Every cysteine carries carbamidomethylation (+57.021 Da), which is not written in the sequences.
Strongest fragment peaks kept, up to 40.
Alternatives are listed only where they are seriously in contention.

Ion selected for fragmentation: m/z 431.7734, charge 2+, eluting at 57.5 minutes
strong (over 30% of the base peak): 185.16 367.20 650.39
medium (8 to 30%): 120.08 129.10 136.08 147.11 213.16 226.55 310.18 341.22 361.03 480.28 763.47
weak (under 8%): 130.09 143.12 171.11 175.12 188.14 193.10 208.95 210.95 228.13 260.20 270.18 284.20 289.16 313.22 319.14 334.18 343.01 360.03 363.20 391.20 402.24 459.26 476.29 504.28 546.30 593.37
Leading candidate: VIGIIGYK, very high, 99%
PTMs: none
Precursor error: -0.2 ppm
Bonds covered: 7 of 7
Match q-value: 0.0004
Protein match: M42 family peptidase (CBS1_04250, A0ABX5QRI4)
Location: 103-110
Observed mass: 861.532 Da
Cleavage: one end was not made by the enzyme
Fragment annotation: a2 (185.16), y6 (650.39), y3 (367.20), y4 (480.28), y7 (763.47), y2 (310.18), b2 (213.16), y1 (147.11), int. GIIG (341.22), y1-H2O (129.10), Imm-Y (136.08), int. IG-CO (143.12), int. IGI (284.20), int. IG (171.11), y1-NH3 (130.09), b3 (270.18), y5 (593.37), int. IGY (334.18)

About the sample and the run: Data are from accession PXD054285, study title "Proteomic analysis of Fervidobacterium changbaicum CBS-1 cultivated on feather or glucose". Species: Fervidobacterium changbaicum. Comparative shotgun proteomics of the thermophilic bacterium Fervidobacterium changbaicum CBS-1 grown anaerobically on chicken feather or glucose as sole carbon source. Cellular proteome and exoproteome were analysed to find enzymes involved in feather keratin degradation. Experimental condition: strain: CBS-1; genome: CP026721. Digestion enzyme: trypsin. The instrument was Orbitrap Exploris 480.